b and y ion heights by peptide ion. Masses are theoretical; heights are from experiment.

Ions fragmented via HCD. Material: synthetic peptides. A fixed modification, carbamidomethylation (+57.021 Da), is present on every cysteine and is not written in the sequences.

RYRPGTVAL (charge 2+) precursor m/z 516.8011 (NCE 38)
[
132.102 | 94 y1
203.139 | 100 y2
302.207 | 2 y3
315.677 | 11 b5++
320.172 | 11 b2
366.201 | 47 b6++
415.735 | 40 b7++
438.751 | 9 y8++
451.254 | 55 b8++
476.273 | 25 b3
557.329 | 28 y6
713.430 | 15 y7
731.395 | 6 b6
830.463 | 6 b7
876.494 | 47 y8
901.500 | 4 b8
]

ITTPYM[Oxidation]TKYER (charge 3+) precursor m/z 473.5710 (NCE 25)
[
175.119 | 3 y1
215.139 | 16 b2
422.205 | 2 y6++
467.225 | 3 y3
503.737 | 10 y7++
552.263 | 100 y8++
602.787 | 88 y9++
622.797 | 3 b10++
653.311 | 35 y10++
696.367 | 3 y5
843.403 | 2 y6
1006.466 | 2 y7
1103.519 | 4 y8
]

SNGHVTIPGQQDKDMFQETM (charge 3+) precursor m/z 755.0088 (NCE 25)
[
150.058 | 53 y1
251.106 | 82 y2
380.149 | 10 y3
396.163 | 8 b4
403.711 | 3 b8++
495.231 | 19 b5
496.251 | 9 b10++
508.207 | 7 y4
560.281 | 5 b11++
596.279 | 17 b6
709.363 | 100 b7
739.355 | 15 b14++
777.832 | 9 y13++
804.875 | 49 b15++
863.437 | 5 b9
878.410 | 49 b16++
934.432 | 6 y16++
942.439 | 50 b17++
991.496 | 9 b10
1006.960 | 63 b18++
1057.484 | 13 b19++
1144.465 | 3 y9
1234.581 | 3 b12
]